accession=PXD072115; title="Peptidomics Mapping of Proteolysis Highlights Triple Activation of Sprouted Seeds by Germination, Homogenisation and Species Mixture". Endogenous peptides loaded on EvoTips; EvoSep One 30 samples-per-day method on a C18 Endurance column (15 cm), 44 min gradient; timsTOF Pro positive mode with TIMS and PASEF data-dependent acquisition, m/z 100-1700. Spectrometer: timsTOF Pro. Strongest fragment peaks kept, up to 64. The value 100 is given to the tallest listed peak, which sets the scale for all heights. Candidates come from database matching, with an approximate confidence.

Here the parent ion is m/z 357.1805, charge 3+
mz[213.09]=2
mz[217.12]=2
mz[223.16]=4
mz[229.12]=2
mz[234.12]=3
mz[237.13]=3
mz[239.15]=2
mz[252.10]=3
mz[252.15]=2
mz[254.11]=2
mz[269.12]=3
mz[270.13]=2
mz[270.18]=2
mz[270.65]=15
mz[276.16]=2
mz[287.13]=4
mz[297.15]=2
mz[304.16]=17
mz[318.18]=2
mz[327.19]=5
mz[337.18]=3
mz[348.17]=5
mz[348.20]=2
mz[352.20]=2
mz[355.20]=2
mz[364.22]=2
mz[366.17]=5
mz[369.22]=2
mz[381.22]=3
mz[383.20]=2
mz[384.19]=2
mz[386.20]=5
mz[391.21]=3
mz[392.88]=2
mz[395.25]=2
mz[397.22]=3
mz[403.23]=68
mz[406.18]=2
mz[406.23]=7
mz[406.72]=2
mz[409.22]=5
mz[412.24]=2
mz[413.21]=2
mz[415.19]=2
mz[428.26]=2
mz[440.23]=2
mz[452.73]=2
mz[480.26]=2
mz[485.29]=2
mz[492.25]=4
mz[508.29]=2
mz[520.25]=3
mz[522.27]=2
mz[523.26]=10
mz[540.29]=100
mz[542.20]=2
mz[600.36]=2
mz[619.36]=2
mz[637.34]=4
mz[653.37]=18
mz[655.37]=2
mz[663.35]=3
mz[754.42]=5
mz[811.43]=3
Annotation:
304.16 y2 +ER
403.23 y3 +V
540.29 y4 +H
270.65 y4(2+)
653.37 y5 +I
327.19 y5(2+)
754.42 y6 +T
406.23 y7(2+) +G
287.13 y2-17
386.20 y3-17
522.27 y4-18
523.26 y4-17
318.18 y5-18(2+)
397.22 y7-18(2+)
229.12 VE internal
237.13 HV internal
348.17 HVE-18 internal
352.20 TIH internal
366.17 HVE internal
409.22 GTIH internal
Plausible peptides: {"EEGTIHVER": "99%"}
Mods: none
Calculated monoisotopic mass: 1068.5200 Da
Observed mass: 1068.520 Da
Cleavage: one end was not made by the enzyme